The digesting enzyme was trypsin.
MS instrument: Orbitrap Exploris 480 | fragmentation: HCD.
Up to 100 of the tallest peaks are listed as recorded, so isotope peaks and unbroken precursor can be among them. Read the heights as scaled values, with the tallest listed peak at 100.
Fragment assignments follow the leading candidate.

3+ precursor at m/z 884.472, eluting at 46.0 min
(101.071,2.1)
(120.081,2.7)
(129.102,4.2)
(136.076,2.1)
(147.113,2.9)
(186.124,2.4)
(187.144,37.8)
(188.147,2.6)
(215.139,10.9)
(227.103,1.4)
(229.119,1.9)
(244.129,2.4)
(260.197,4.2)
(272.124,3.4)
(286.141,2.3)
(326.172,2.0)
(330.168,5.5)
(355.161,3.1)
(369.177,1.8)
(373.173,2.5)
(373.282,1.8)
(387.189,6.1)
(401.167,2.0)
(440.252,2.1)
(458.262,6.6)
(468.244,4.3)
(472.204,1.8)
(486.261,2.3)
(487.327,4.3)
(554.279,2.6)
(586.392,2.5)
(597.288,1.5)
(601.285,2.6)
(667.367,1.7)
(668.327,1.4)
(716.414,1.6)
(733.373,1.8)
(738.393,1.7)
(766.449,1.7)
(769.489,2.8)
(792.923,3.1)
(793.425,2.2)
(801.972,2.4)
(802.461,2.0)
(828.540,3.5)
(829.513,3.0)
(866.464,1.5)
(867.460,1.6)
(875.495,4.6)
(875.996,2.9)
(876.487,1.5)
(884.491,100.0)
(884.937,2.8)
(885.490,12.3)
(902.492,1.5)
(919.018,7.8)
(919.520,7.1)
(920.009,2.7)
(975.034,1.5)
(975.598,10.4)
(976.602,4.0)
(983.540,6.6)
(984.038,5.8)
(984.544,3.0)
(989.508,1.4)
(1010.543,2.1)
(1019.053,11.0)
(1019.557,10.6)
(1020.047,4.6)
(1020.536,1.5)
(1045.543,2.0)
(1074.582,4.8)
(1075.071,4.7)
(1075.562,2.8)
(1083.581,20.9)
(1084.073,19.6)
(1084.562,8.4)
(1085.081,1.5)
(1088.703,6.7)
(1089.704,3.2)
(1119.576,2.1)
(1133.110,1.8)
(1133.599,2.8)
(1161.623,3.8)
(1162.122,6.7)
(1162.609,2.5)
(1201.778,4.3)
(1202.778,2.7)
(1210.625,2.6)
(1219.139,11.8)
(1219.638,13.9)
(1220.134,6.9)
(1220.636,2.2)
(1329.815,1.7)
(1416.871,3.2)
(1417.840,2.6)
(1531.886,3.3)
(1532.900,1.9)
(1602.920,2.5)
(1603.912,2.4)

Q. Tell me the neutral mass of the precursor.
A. The value is 2650.394 Da, the product of (m/z − 1.00728) and 3.

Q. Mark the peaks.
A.
mz,ion
101.071,imm. Q
120.081,imm. F
129.102,y1-H2O
147.113,y1
187.144,y3^2
215.139,b2
229.119,internal LD
260.197,y2
272.124,internal DGV
286.141,internal LDG
330.168,b3
369.177,b4-H2O
373.282,y3
387.189,b4
401.167,internal DGVE
458.262,a5
468.244,b5-H2O
486.261,b5
487.327,y4
586.392,y5
597.288,b6-H2O
668.327,b7-H2O
766.449,y13^2
801.972,y14^2
828.540,y7
875.495,y15^2
875.996,y15^2 13C
919.018,y16^2
919.520,y16^2 13C
975.034,y17-NH3^2
975.598,y8
976.602,y8 13C
983.540,y17^2
984.038,y17^2 13C
984.544,y17^2 13C2
1010.543,y18-NH3^2
1019.053,y18^2
1019.557,y18^2 13C
1074.582,y19-H2O^2
1083.581,y19^2
1084.073,y19^2 13C
1088.703,y9
1089.704,y9 13C
1133.110,y20^2
1161.623,y21^2
1162.122,y21^2 13C
1201.778,y10
1202.778,y10 13C
1210.625,y22-NH3^2
1219.139,y22^2
1219.638,y22^2 13C
1220.134,y22^2 13C2
1220.636,y22^2 13C3
1329.815,y11
1416.871,y12
1531.886,y13
1532.900,y13 13C
1602.920,y14
1603.912,y14 13C

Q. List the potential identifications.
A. TLDGVEAESFADSQLIFNKVNILK, 99%

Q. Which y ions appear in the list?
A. y1, y2, y3, y4, y5, y7, y8, y9, y10, y11, y12, y13, y14, y15, y16, y17, y18, y19, y20, y21 and y22.

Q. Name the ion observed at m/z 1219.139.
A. m/z 1219.139 is identified as y22^2, representing the last 22 residues (DGVEAESFADSQLIFNKVNILK), charge 2+.

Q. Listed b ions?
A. b2, b3, b4 and b5.

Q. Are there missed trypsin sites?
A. Missed after K19; count 1.